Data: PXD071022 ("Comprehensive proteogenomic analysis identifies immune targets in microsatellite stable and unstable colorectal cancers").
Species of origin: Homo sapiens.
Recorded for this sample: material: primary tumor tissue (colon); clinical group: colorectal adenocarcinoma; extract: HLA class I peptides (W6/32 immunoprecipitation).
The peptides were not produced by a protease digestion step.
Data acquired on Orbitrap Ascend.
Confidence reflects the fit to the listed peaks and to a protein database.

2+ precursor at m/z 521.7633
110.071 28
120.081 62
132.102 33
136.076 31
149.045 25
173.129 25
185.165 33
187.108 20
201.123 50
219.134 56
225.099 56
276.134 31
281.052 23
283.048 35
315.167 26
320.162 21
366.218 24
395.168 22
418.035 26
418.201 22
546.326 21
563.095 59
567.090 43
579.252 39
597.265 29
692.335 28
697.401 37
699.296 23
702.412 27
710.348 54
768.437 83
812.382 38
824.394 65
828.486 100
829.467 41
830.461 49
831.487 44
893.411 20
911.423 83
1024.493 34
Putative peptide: SHSTPSLNSL
Posterior probability: 0.99
Calculated mass: 1041.5091 Da
Share of listed intensity explained: 38%
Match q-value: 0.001
Protein's organism: Homo sapiens
Measured neutral mass: 1041.512 Da
Matched peaks: {"b9": 911.423, "b8": 824.394, "b2": 225.099, "y2": 219.134, "b7": 710.348, "y2-H2O": 201.123, "b6-H2O": 579.252, "y1": 132.102, "b6": 597.265, "b7-H2O": 692.335, "imm(H)": 110.071, "y3-H2O": 315.167, "b4-H2O": 395.168, "b9-H2O": 893.411}